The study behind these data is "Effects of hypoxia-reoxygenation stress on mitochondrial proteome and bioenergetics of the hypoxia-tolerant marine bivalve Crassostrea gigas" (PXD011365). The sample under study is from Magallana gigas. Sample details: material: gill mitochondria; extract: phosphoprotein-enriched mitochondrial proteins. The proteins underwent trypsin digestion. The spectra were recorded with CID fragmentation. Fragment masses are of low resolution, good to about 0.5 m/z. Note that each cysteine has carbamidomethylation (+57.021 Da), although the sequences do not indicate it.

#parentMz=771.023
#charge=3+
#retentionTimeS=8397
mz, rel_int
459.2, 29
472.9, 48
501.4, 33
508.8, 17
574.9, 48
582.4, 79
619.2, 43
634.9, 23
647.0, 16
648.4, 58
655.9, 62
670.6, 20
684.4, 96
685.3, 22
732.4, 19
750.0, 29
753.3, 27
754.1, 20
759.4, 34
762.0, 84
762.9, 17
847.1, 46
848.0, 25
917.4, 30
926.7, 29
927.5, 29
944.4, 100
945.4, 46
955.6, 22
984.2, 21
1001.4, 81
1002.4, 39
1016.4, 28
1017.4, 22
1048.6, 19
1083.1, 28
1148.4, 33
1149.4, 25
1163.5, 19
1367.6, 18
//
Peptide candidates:
#1 LHGDSPYFVM[+15.9949]FGPDICGPGTK: firm, 99%
Modifications: oxidation on M10; Share of listed intensity explained: 74%; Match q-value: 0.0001; Neutral mass: 2310.047 Da; Order not shown by the fragments: L1-F8, P13-D14, P18-T20
Fragment matches: y6 (619.2), y7 (732.4), y9 (944.4), y9²⁺ (472.9), y10 (1001.4), y10²⁺ (501.4), y11 (1148.4), y11²⁺ (574.9), y12²⁺ (648.4), b8 (917.4), b9 (1016.4), b9²⁺ (508.8), b10 (1163.5), b10²⁺ (582.4), b11²⁺ (655.9), b12 (1367.6), b12²⁺ (684.4), b15²⁺ (847.1), b16²⁺ (926.7), b17²⁺ (955.6), b20²⁺ (1083.1), b7-NH3 (753.3), b11-H2O²⁺ (647.0), y5 or b8²⁺ (459.2), y9 iso1 (945.4), b9 iso1 (1017.4), y11 iso1 (1149.4)